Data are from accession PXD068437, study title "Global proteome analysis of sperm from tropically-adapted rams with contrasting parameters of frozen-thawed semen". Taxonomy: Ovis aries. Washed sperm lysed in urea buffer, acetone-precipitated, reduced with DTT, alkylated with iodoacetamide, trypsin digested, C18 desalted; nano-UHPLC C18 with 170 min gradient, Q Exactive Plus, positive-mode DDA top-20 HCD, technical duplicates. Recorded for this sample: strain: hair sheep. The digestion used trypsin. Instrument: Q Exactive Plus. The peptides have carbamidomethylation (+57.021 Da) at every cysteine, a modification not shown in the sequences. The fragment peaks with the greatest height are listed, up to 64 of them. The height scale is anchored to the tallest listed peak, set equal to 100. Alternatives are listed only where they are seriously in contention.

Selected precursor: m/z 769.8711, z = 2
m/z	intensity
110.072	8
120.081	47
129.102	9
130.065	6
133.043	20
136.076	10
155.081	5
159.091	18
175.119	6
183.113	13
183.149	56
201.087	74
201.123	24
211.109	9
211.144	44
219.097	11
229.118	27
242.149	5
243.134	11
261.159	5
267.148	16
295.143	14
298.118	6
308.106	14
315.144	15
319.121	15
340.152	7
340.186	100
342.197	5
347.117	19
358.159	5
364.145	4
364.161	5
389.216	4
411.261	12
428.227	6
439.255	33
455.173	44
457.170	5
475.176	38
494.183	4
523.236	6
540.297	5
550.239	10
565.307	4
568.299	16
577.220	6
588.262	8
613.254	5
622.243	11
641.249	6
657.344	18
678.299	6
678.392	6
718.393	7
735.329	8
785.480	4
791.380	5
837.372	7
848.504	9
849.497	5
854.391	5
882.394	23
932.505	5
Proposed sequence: FFCWQIPIEVEA
Match probability: 0.90
Molecular formula: C74H103N15O19S
Error: +0.1 ppm
Intensity explained: 54%
Bonds covered: 5 of 11
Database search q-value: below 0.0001
Precursor neutral mass: 1537.728 Da
Order taken from the database: Q5-I6, P7-V10, E11-A12
Fragment ions: 219.097 -> y2+; 657.344 -> y6+; 295.143 -> b2+; 455.173 -> b3+; 641.249 -> b4+; 882.394 -> b6+; 201.087 -> y2-H2O+; 267.148 -> a2+; 613.254 -> a4+; 340.152 -> internal-EVE-H2O; 340.186 -> internal-PIE; 358.159 -> internal-EVE; 428.227 -> internal-WQI; 439.255 -> internal-PIEV; 475.176 -> internal-CWQ; 494.183 -> internal-FCW; 568.299 -> internal-PIEVE; 588.262 -> internal-CWQI; 622.243 -> internal-FCWQ; 120.081 -> immonium F; 133.043 -> immonium C(cam); 159.091 -> immonium W